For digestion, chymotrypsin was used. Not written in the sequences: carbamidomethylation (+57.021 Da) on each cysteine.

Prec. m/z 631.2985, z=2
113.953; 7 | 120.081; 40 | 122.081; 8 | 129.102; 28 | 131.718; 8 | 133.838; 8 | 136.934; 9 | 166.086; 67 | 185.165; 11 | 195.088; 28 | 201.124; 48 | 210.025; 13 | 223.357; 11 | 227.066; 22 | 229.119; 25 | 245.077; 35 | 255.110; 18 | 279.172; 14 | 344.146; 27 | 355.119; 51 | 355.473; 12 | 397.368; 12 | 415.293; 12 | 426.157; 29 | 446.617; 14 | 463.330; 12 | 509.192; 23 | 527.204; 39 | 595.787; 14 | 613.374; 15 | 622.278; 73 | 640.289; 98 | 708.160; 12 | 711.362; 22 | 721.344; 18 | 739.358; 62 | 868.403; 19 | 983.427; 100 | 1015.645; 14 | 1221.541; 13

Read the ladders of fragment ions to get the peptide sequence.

Neutral precursor mass: 1260.582 Da, from m/z 631.2985 at charge 2+.

Starting from a proton (1.007), the b series reads from the N-terminus:
b2 195.088: +194.081 = a gap that fits G + H (order open)
b3 355.119: +160.031 = C(+57.02)
b4 426.157: +71.038 = A
b5 527.204: +101.047 = T
b6 640.289: +113.085 = L/I
b7 739.358: +99.069 = V
b8 868.403: +129.045 = E
b9 983.427: +115.024 = D
The last b ion falls 260.15 short of MH+ minus water, which corresponds to a gap that fits F + L/I (order open)

The steps fix {194.081}CATLVED{260.15}, where a mass stands for residues that they leave open. Mass does not tell L from I, so L stands for either.

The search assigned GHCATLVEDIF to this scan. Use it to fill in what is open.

Gap 194.081 -> GH (194.080)
Gap 260.15 -> IF (260.152)
Its calculated mass is 1260.581 Da, and the precursor gives 1260.582.

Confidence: confident
Annotated peaks: 120.081 [imm. F], 166.086 [y1], 195.088 [b2], 201.124 [internal VE-28], 227.066 [internal ED-18], 229.119 [internal VE], 245.077 [internal ED], 279.172 [y2], 344.146 [internal VED], 355.119 [b3], 426.157 [b4], 509.192 [b5-18], 527.204 [b5], 622.278 [b6-18], 640.289 [b6], 711.362 [a7], 721.344 [b7-18], 739.358 [b7], 868.403 [b8], 983.427 [b9]